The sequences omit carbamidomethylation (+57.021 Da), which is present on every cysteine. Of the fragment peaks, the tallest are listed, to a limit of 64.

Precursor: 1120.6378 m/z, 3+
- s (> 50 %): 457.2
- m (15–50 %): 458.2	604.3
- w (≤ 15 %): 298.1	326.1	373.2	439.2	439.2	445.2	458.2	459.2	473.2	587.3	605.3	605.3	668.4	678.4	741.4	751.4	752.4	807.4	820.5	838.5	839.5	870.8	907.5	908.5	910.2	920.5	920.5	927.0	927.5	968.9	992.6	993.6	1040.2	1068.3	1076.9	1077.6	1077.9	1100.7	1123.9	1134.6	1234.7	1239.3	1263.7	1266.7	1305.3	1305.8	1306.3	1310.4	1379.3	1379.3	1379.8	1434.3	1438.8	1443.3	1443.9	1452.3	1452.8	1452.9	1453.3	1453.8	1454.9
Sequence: LSTAPVVAVLWFTLTASLLIEINRFFPDIL
Probability correct: 90%
Modifications: none | Monoisotopic mass: 3358.8945 Da | Explained intensity: 54% | Bonds covered: 10 of 29 | Source protein: Photosystem I reaction center subunit IX (psaJ, P30394) | Position in protein: 8-37 | Measured neutral mass: 3358.892 Da
Fragment assignments:
b_4	373.2
y_4-18	439.2
y_4	457.2
y_4 isotope	458.2
y_5	604.3
y_5 isotope	605.3
b_7	668.4
y_6	751.4
y_6 isotope	752.4
b_9-18	820.5
b_9	838.5
y_7	907.5
b_19(2+)	992.6
y_9	1134.6
y_10	1263.7
b_12-18	1266.7
b_24(2+)	1305.3
b_26(2+)	1452.3

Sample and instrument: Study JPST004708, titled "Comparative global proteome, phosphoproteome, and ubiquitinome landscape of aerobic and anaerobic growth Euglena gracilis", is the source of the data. The sample was obtained from Euglena gracilis. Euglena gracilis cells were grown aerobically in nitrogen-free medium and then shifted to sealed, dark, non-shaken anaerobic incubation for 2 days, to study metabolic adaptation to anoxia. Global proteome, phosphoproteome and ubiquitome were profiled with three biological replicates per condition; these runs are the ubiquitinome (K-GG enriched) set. Conditions of this sample: strain: NIES-48; material: cells; treatment: anaerobic (sealed, dark, no shaking, 2 days); medium: nitrogen-free modified Cramer-Myers medium pH 3.5; extract: K-epsilon-GG ubiquitin remnant peptide enrichment; method: timsTOF HT, 60 min gradient, DDA. Peptides were produced with trypsin as the protease. The fragment scans are low resolution (about ±0.5 m/z).